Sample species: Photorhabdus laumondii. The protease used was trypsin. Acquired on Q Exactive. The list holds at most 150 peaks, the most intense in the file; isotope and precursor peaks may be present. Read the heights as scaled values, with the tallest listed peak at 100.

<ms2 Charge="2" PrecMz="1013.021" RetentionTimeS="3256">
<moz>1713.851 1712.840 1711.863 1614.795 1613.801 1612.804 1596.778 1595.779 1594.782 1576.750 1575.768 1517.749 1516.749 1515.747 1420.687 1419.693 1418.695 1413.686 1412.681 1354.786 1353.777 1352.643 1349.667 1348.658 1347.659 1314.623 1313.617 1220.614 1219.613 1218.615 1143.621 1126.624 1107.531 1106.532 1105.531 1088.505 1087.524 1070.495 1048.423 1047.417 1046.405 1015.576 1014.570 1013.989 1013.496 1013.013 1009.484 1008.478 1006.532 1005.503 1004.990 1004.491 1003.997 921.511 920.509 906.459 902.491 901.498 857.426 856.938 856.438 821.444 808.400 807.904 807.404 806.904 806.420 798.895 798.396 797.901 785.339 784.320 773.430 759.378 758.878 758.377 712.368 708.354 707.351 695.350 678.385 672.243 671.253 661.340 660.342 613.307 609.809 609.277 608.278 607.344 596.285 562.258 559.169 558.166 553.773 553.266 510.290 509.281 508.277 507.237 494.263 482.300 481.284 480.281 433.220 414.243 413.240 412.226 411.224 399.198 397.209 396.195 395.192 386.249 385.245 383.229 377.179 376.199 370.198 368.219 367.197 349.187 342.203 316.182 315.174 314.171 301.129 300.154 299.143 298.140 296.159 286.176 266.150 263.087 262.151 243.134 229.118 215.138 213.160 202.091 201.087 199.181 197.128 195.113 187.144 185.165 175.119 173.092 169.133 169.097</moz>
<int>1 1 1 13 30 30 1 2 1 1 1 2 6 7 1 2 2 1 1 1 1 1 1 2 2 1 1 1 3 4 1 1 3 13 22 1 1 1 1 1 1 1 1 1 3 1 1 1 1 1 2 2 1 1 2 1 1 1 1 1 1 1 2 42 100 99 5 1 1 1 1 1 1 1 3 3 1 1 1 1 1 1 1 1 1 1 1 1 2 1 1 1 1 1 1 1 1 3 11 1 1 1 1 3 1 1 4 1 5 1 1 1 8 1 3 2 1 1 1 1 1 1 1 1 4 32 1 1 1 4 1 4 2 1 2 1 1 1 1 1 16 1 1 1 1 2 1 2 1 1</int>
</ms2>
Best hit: AEIVPPAEIPSDVVTMNSR, 99%
Modifications: none; Calculated monoisotopic mass: 2024.0248 Da; Share of listed intensity explained: 92%; Cleavages seen: 15 of 18; Protein: Regulator of nucleoside diphosphate kinase (rnk, A0A6L9JLE4); Position in protein: 41-59; Precursor neutral mass: 2024.027 Da
Fragment annotation: 169.097 [internal PA]; 169.133 [internal VP-CO]; 173.092 [a2]; 175.119 [y1]; 185.165 [internal IV-CO]; 195.113 [internal PP]; 197.128 [internal VP]; 201.087 [b2]; 202.091 [b2 M+1]; 213.160 [internal IV]; 215.138 [internal EI-CO]; 243.134 [internal EI]; 262.151 [y2]; 266.150 [internal PPA]; 286.176 [a3]; 296.159 [b3-H2O]; 298.140 [internal PAE]; 299.143 [internal PAE M+1]; 314.171 [b3]; 315.174 [b3 M+1]; 316.182 [b3 M+2]; 385.245 [a4]; 386.249 [a4 M+1]; 395.192 [internal PPAE]; 396.195 [internal PPAE M+1]; 411.224 [internal PAEI]; 412.226 [internal PAEI M+1]; 413.240 [b4]; 414.243 [b4 M+1]; 507.237 [y4]; 508.277 [internal PPAEI]; 509.281 [internal PPAEI M+1]; 510.290 [internal PPAEI M+2]; 553.266 [y10 2+]; 553.773 [y10 2+ M+1]; 607.344 [b6]; 608.278 [y5]; 609.277 [y5 M+1]; 609.809 [y11 2+]; 678.385 [b7]; 707.351 [y6]; 708.354 [y6 M+1]; 758.377 [y14 2+]; 758.878 [y14 2+ M+1]; 759.378 [y14 2+ M+2]; 797.901 [y15-H2O 2+]; 798.396 [y15-NH3 2+]; 798.895 [y15-NH3 2+ M+1]; 806.420 [y7]; 806.904 [y15 2+]; 807.404 [y15 2+ M+1]; 807.904 [y15 2+ M+2]; 808.400 [y15 2+ M+3]; 856.438 [y16 2+]; 856.938 [y16 2+ M+1]; 857.426 [y16 2+ M+2]; 902.491 [b9-H2O]; 920.509 [b9]; 921.511 [b9 M+1]; 1008.478 [y9]; 1009.484 [y9 M+1]; 1013.013 [precursor 2+]; 1087.524 [y10-H2O]; 1088.505 [y10-NH3]; 1105.531 [y10]; 1106.532 [y10 M+1]; 1107.531 [y10 M+2]; 1218.615 [y11]; 1219.613 [y11 M+1]; 1220.614 [y11 M+2]; 1347.659 [y12]; 1348.658 [y12 M+1]; 1349.667 [y12 M+2]; 1418.695 [y13]; 1419.693 [y13 M+1]; 1420.687 [y13 M+2]; 1515.747 [y14]; 1516.749 [y14 M+1]; 1517.749 [y14 M+2]; 1594.782 [y15-H2O]; 1595.779 [y15-NH3]; 1596.778 [y15-NH3 M+1]; 1612.804 [y15]; 1613.801 [y15 M+1]; 1614.795 [y15 M+2]; 1711.863 [y16]; 1712.840 [y16 M+1]; 1713.851 [y16 M+2]
Looks chimeric with: LLDGGDTPLQLQIGSNNIR (2+), giving 342.203 [b3]; 660.342 [y6]; 773.430 [y7]; 1014.570 [y9]